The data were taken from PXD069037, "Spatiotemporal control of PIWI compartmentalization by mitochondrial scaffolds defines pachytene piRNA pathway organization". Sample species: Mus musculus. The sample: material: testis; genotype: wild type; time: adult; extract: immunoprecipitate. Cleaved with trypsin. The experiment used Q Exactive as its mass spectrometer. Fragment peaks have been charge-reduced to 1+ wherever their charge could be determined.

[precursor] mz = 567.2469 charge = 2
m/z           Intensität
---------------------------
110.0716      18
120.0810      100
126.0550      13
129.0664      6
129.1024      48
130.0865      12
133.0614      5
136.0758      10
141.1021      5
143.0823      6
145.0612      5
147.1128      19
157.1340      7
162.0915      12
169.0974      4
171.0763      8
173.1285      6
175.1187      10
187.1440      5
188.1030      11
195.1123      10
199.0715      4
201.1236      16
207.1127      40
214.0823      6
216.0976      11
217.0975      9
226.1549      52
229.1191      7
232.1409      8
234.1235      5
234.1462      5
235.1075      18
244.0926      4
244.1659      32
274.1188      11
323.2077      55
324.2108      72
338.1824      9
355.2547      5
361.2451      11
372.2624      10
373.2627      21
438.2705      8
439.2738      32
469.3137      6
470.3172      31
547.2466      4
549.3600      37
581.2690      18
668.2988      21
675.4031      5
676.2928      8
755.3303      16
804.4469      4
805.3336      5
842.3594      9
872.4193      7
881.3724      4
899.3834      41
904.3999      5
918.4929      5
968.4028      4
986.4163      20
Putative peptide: FSGSSSGADRY
Assignment confidence: near certain
Also possible: nothing close
Intensity explained: 34%
Cleavages seen: 7 of 10
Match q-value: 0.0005
Protein match: Immunoglobulin lambda variable 3 (Iglv3, A0A0B4J1K5)
Residues: 85-95
Taxon: Mus musculus
Peptide ends: one end was not made by the enzyme
Residues the ladder does not order: G7-D9, R10-Y11
Fragment assignments: 120.0810 (immonium F), 136.0758 (immonium Y), 207.1127 (a2), 216.0976 (internal-SGA), 217.0975 (b2-H2O), 235.1075 (b2), 244.0926 (internal-GAD), 274.1188 (b3-H2O), 338.1824 (y2), 581.2690 (y5), 668.2988 (y6), 755.3303 (y7), 842.3594 (y8), 881.3724 (y9-H2O), 899.3834 (y9), 968.4028 (y10-H2O), 986.4163 (y10)